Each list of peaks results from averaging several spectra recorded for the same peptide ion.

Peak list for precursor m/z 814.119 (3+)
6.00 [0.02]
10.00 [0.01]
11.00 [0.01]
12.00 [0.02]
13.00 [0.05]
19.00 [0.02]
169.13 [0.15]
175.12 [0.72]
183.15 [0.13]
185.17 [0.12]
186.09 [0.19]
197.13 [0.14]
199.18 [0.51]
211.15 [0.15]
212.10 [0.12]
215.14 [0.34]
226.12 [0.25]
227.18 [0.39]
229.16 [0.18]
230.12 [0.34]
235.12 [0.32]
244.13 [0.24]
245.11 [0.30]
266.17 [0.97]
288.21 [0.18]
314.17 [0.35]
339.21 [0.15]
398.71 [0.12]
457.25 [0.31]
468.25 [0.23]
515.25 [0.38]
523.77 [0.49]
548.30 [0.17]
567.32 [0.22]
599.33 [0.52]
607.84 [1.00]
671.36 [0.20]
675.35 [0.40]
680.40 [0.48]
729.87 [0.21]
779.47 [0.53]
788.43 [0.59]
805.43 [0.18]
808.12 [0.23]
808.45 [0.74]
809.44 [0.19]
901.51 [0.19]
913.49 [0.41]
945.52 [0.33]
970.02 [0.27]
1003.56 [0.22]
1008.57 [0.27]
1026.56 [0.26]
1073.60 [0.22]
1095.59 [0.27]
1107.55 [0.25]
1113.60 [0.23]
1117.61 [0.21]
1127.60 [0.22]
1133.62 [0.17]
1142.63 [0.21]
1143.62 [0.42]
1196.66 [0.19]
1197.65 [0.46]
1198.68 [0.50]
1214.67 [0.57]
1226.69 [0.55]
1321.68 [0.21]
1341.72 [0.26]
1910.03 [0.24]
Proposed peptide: RNSGLASQVISLPPFQVDLSRR
Conf.: 0.90
PTMs: none
Formula: C106H178N34O32
Calculated monoisotopic mass: 2439.3346 Da
Intensity explained: 46%
Bond coverage: 9 of 21
Source protein: Transcriptional regulatory protein PhoP (phoP, P23836)
Position in protein: 118-139
Assignments: 175.12 -> y1, 183.15 -> int(LP-CO), 211.15 -> int(LP), 266.17 -> y4^2, 398.71 -> b8-H2O^2, 457.25 -> b9^2, 548.30 -> b11-H2O^2, 599.33 -> b6, 607.84 -> y10^2, 808.12 -> parent-H2O^3, 808.45 -> parent-NH3^3, 913.49 -> b9, 1008.57 -> b10-H2O, 1026.56 -> b10, 1095.59 -> b11-H2O, 1113.60 -> b11, 1117.61 -> y9, 1133.62 -> b21^2, 1142.63 -> y21^2, 1196.66 -> y10-H2O, 1197.65 -> y10-NH3, 1198.68 -> a12, 1214.67 -> y10, 1226.69 -> b12, 1910.03 -> b18

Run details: The sample derives from Escherichia coli. The data were collected using HCD fragmentation.